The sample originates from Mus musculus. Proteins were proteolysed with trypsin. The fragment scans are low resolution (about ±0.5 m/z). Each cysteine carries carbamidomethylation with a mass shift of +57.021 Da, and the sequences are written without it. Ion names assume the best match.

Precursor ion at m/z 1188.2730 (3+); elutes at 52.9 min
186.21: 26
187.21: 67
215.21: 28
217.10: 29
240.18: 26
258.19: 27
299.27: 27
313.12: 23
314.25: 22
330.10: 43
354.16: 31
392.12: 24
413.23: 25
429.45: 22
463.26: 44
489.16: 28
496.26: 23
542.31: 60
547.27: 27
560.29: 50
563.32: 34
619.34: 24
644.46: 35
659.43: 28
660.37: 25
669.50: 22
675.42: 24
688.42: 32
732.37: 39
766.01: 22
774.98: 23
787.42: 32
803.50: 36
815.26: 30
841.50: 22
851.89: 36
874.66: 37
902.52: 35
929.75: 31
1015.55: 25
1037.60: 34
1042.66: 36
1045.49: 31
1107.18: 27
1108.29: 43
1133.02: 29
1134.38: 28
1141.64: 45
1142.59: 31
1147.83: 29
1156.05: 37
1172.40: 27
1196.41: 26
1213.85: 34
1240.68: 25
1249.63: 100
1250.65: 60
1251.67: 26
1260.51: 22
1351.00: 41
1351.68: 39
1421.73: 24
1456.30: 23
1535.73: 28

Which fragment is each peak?
* 187.21 = a2
* 215.21 = b2
* 258.19 = y2-NH3
* 330.10 = b3
* 413.23 = b4-H2O
* 463.26 = y4
* 542.31 = b5-H2O
* 560.29 = b5
* 659.43 = b6
* 675.42 = y6
* 732.37 = y7
* 803.50 = y8
* 874.66 = y9
* 1015.55 = b9
* 1037.60 = y10
* 1107.18 = b20++
* 1213.85 = b11
* 1249.63 = y12
* 1250.65 = y12 13C
* 1351.00 = y13
* 1421.73 = y14
* 1535.73 = y15

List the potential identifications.
TLDTEVVEKPTKEETVVENATPDYAAGLVSTQK [near certain]

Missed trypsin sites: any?
1 in total, after K12.

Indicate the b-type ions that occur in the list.
b2, b3, b5, b6, b9, b11 and b20.

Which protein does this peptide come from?
Negative elongation factor A (Nelfa, Q8BG30), residues 277 to 309.